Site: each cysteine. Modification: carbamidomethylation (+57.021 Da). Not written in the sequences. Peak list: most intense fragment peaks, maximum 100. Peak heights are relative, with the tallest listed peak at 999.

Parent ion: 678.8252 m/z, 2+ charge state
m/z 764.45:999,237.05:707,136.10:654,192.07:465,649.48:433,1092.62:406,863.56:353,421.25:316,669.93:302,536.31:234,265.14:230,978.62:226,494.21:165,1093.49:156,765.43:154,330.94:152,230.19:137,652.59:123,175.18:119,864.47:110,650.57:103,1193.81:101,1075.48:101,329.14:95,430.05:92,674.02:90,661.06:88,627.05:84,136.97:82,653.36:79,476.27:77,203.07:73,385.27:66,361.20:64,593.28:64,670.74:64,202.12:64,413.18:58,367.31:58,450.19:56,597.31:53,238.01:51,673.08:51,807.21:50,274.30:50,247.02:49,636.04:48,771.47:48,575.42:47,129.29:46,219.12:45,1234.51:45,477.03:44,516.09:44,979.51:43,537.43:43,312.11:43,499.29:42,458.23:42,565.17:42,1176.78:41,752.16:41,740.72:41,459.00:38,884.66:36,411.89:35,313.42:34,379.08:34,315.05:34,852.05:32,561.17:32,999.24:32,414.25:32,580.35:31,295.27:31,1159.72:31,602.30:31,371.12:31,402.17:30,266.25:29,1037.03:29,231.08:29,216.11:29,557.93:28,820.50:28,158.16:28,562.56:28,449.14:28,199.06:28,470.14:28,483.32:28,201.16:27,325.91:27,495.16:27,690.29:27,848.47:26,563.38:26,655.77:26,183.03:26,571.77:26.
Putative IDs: {"YTNDVDLDFVR": "99%"}
Modified residues: none | Monoisotopic mass: 1355.6357 Da | Error: +0.1 ppm | Explained intensity: 56% | Neutral mass: 1355.636 Da
Assignments: y1-NH3 158.16; y1 175.18; a2 237.05; b2 265.14; y2 274.30; b3-H2O 361.20; y3 421.25; b4-H2O 476.27; b4 494.21; b4 isotope 495.16; y4 536.31; y4 isotope 537.43; b5 593.28; y5 649.48; y5 isotope 650.57; p-H2O++ 669.93; b6-H2O 690.29; y6 764.45; y6 isotope 765.43; y7 863.56; y7 isotope 864.47; y8 978.62; y8 isotope 979.51; y9-NH3 1075.48; y9 1092.62; y9 isotope 1093.49; y10 1193.81

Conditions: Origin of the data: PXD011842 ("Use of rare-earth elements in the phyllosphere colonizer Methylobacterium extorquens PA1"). Material from Methylorubrum extorquens PA1 was analysed. Conditions of this sample: strain: PA1; material: bacterial cells; setting: in planta (Arabidopsis thaliana phyllosphere). Digestion: trypsin. Instrument: Orbitrap Fusion (fragmentation by HCD). Fragment masses are of low resolution, good to about 0.5 m/z.